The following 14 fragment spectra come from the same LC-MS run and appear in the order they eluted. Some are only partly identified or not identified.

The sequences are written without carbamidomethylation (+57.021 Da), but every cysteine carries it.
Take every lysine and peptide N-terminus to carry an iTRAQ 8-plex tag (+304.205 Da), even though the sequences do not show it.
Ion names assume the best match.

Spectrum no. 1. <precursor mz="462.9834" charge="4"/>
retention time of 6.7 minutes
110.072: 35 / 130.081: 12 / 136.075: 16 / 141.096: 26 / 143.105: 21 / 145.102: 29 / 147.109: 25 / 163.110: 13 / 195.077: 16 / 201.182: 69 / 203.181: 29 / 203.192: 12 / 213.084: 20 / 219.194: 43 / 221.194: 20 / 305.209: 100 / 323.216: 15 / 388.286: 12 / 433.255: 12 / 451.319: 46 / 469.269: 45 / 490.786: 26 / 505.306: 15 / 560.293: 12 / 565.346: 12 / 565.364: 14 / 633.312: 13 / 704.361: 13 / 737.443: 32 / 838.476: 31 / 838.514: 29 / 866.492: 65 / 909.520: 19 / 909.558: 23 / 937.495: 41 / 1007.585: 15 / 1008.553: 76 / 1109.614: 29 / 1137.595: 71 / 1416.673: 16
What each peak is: nothing assigned
Peptide candidates: unknown

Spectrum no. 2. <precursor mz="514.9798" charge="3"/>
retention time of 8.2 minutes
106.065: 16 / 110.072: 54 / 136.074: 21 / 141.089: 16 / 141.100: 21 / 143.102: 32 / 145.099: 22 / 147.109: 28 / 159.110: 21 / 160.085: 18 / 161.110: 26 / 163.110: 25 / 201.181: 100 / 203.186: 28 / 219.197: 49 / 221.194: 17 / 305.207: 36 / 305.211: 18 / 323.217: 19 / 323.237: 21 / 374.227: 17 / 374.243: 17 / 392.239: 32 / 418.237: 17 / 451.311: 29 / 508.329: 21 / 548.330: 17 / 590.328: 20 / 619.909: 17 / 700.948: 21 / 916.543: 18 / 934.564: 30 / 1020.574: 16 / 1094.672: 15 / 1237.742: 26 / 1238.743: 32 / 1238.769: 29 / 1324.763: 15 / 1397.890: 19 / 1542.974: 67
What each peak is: 451.311: y_1; 392.239: b_1; 934.564: b_6; 916.543: b_6-H2O; 305.211: cleaved tag
Peptide candidates:
1) SSLRVSSAK (prob. 40%)

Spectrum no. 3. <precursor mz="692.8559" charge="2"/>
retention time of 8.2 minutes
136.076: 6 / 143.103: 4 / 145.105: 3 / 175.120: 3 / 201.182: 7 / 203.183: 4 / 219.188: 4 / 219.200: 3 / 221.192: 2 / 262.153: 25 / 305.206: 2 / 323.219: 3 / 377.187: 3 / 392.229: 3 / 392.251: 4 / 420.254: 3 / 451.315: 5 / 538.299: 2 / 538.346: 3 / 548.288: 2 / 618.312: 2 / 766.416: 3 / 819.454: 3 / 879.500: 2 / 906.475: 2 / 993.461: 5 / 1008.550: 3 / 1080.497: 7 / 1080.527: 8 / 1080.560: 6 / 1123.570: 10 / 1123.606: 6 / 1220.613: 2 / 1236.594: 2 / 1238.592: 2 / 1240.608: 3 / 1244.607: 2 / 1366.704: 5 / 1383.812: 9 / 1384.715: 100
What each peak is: 175.120: y_1; 262.153: y_2; 392.251: b_1; 766.416: b_5; 879.500: b_6; 1008.550: b_7; 1123.570: b_8; 548.288: b_3-H2O; 1384.715: parent
Peptide candidates:
1) SSSISIEDSR (prob. 85%)
Chemical formula: C49[13C]7H97N16[15N]O23; Matched intensity: 56%; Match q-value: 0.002; Order taken from the database: S2-S5

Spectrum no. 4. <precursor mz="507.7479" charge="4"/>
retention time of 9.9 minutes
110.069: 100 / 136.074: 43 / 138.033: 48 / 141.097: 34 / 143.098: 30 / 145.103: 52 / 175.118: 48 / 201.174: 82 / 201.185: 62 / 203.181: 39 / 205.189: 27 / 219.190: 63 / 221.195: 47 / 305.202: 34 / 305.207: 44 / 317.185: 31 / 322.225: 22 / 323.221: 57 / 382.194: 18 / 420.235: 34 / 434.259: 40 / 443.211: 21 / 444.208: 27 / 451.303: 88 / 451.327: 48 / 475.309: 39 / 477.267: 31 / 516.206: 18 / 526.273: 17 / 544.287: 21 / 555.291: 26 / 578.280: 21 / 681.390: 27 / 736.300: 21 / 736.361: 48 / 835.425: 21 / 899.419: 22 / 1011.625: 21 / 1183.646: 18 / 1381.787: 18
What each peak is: nothing assigned
Peptide candidates: none found

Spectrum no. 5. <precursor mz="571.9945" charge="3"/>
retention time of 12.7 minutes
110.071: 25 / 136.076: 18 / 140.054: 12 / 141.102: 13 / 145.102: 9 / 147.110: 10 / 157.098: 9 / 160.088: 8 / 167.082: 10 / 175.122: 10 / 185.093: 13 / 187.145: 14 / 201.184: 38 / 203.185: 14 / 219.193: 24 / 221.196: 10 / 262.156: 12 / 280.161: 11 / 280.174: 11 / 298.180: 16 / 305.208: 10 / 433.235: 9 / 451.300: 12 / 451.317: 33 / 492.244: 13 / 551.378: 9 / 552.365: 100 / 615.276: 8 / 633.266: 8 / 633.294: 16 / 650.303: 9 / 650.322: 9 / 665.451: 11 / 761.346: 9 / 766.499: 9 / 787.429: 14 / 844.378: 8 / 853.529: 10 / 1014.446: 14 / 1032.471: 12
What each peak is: nothing assigned
Peptide candidates: unidentified

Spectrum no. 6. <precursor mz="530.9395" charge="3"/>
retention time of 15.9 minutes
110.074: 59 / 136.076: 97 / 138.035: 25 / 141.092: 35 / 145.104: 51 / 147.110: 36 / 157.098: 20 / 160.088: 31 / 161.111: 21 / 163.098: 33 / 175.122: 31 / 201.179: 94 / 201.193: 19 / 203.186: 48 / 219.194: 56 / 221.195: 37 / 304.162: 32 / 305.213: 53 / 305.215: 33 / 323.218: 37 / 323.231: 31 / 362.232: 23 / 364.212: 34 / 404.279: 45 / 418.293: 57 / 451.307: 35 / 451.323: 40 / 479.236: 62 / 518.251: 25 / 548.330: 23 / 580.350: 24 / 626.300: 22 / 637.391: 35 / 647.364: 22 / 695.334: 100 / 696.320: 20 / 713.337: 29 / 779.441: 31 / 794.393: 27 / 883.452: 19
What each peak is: 175.122: y_1; 304.162: y_2; 518.251: y_4; 418.293: b_1; 136.076: imm(Y); 305.213: cleaved tag
Peptide candidates:
1) LYGNSAYVDER (prob. 50%)

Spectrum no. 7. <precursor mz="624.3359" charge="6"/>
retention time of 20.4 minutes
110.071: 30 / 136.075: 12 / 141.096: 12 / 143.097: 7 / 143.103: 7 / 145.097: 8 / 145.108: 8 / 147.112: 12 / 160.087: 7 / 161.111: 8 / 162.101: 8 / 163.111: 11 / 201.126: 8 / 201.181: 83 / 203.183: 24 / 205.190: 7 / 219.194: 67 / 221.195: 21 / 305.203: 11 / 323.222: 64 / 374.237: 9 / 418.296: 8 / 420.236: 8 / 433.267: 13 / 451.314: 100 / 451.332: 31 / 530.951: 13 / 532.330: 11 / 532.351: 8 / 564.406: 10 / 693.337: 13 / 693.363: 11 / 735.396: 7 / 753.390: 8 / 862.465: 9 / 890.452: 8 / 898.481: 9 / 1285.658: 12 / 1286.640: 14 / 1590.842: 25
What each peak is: nothing assigned
Peptide candidates: no reliable match

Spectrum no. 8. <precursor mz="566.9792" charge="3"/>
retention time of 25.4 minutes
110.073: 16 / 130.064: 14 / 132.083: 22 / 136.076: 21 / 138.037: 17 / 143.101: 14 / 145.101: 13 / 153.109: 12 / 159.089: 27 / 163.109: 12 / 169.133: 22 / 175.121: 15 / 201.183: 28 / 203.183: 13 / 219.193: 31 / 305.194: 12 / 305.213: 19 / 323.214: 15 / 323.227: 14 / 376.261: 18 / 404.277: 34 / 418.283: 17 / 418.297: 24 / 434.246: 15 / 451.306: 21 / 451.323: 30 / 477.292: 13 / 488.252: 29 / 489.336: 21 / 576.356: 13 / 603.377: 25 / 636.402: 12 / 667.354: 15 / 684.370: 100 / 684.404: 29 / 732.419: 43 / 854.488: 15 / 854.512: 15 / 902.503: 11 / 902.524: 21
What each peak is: 451.323: y_1; 305.194: y_3^2; 434.246: y_5^2; 305.213: cleaved tag
Peptide candidates:
1) TPSIEEESAK (prob. 30%)

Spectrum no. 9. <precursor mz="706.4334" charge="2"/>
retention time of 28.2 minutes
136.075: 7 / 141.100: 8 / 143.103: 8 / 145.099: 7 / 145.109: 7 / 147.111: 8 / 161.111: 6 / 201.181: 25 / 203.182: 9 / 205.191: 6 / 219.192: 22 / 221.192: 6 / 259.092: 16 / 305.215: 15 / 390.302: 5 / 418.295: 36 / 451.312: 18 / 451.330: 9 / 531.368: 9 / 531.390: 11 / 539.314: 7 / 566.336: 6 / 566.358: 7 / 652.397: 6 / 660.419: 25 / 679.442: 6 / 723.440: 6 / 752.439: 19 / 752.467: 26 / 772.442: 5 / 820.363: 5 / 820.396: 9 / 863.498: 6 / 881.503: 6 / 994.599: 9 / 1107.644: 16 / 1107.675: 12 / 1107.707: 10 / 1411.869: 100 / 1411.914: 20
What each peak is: 451.312: y_1; 752.467: y_4; 881.503: y_5; 994.599: y_6; 418.295: b_1; 531.390: b_2; 660.419: b_3; 863.498: y_5-H2O; 390.302: a_1; 1411.869: parent; 305.215: cleaved tag
Peptide candidates:
1) LLEPFGK (prob. 30%)
2) LLEVSDK (prob. 5%)
3) ILEGFPK (prob. 5%)

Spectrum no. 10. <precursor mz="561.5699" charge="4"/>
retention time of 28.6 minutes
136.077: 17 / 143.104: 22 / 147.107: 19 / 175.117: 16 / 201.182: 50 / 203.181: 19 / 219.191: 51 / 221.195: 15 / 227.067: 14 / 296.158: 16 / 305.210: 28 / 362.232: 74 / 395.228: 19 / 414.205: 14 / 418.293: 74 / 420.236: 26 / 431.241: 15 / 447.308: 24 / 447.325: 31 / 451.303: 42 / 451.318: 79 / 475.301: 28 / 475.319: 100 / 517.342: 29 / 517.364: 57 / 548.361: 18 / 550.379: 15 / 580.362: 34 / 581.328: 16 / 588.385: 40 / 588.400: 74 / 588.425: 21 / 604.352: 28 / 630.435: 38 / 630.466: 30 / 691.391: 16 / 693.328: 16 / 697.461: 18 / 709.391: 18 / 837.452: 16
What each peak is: 451.318: y_1; 580.362: y_2; 709.391: y_3; 837.452: y_4; 475.319: b_2; 604.352: b_3; 691.391: y_3-H2O; 447.325: a_2; 305.210: cleaved tag
Peptide candidates:
1) VAEEQIKQEEK (prob. 80%)

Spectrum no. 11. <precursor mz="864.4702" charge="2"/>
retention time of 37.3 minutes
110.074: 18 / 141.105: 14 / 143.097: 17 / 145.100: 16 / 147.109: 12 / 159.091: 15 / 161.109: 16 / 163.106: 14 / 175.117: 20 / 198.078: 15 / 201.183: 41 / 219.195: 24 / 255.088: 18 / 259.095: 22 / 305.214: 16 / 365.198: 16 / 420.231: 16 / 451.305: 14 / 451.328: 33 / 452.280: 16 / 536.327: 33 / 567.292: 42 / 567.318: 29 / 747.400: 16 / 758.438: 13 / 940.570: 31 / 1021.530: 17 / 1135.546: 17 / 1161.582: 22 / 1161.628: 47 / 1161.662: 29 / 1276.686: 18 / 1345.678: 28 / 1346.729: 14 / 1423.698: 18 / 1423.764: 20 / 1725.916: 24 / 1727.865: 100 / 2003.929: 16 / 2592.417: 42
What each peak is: nothing assigned
Peptide candidates: no reliable match

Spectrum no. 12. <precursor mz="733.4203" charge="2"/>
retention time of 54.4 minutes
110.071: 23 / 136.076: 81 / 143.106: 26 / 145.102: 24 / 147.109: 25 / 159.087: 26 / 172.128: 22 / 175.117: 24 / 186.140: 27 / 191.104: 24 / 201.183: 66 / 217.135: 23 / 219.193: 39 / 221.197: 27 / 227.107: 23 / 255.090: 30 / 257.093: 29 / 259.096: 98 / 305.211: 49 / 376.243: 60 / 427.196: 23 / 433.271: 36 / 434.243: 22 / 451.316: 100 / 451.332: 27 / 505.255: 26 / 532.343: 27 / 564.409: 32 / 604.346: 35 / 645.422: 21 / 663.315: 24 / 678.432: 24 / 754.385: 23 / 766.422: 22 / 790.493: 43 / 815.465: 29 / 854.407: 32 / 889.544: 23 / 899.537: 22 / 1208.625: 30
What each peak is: nothing assigned
Peptide candidates: no reliable match

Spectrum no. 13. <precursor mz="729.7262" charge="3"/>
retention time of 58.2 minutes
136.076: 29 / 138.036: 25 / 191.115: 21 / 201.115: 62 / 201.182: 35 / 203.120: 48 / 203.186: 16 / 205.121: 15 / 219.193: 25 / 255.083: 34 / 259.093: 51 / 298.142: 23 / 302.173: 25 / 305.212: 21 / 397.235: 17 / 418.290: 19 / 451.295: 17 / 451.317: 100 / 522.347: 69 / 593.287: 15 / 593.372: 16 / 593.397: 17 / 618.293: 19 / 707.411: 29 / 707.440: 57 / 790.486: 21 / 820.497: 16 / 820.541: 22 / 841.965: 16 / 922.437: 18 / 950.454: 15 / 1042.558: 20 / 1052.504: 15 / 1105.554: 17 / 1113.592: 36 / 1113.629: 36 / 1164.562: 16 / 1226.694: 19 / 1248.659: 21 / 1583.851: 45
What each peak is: nothing assigned
Peptide candidates: unassigned

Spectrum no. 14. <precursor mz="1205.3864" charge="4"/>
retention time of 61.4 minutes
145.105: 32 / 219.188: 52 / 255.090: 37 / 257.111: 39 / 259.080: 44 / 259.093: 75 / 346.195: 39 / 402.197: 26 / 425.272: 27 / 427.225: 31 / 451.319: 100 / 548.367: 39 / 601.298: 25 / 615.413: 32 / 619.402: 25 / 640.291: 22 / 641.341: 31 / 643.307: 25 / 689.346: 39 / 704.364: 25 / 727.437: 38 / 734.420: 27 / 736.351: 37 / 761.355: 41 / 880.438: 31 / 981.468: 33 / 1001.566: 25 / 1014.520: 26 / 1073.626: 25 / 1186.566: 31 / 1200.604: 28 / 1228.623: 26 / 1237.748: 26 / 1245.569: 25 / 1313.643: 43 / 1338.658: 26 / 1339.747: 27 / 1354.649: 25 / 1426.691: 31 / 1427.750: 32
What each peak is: nothing assigned
Peptide candidates: none found

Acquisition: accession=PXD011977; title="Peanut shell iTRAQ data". The sample is from Arachis hypogaea. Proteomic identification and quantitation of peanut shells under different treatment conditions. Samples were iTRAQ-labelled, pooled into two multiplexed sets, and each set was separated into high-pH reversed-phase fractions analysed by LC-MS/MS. Experimental condition: run type: fraction series; material: shell; extract: high-pH reversed-phase peptide fraction; itraq channels: mixed treatment conditions. Peptides were produced with trypsin as the protease. Analysis was carried out on TripleTOF 5600.